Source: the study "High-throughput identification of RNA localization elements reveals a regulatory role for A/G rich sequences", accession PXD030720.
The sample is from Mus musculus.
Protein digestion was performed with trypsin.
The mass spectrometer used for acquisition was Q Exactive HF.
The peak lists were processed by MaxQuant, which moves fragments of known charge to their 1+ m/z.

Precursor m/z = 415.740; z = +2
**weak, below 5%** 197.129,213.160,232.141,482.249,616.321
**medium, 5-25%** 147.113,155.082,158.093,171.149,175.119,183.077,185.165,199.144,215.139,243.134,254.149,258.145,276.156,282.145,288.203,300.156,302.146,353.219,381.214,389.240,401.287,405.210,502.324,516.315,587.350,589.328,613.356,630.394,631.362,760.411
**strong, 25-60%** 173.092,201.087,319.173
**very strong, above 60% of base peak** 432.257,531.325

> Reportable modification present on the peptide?
No, none.

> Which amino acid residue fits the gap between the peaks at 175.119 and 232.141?
A gap of 57.022 fits glycine (G), residue mass 57.021.

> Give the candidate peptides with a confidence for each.
1. EAVVISGR (confidence 0.99)

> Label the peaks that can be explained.
432.257 y4
531.325 y5
319.173 y3
173.092 a2
201.087 b2
630.394 y6
175.119 y1
171.149 int. VV-CO
183.077 b2-H2O
282.145 b3-H2O
258.145 int. ISG
300.156 b3
185.165 int. VI-CO
302.146 y3-NH3
158.093 y1-NH3
381.214 b4-H2O
199.144 int. VV
232.141 y2
213.160 int. VI

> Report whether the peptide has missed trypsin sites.
Zero missed sites.